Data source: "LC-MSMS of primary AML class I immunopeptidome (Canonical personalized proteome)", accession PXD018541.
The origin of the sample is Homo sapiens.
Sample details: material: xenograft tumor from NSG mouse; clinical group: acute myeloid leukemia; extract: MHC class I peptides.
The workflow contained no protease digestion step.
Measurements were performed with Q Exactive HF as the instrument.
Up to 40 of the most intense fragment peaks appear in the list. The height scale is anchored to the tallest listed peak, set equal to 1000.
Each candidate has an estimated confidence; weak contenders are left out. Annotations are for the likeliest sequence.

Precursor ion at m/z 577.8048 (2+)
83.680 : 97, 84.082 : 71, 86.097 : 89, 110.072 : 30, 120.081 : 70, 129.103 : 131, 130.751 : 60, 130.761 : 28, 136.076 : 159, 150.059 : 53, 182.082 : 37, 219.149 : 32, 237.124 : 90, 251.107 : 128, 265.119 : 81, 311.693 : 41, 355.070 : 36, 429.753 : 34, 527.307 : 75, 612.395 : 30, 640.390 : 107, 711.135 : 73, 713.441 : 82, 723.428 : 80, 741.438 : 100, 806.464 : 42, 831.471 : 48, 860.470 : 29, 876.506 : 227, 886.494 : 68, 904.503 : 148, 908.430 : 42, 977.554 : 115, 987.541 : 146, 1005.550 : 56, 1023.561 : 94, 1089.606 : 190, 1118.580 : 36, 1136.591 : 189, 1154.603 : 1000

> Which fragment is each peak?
{"84.08": "imm K-NH3", "86.10": "imm L/I", "136.08": "imm Y", "150.06": "y1", "251.11": "y2", "311.69": "b5-H2O++", "527.31": "b4", "612.40": "a5", "640.39": "b5", "713.44": "a6", "723.43": "b6-H2O", "741.44": "b6", "876.51": "a7", "886.49": "b7-H2O", "904.50": "b7", "977.55": "a8", "987.54": "b8-H2O", "1005.55": "b8", "1154.60": "precursor"}

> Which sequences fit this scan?
RQNKLTYTM, very strong

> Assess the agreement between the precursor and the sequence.
Calc. m/z 577.8030, error +3.2 ppm.

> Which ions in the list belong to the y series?
y1 and y2.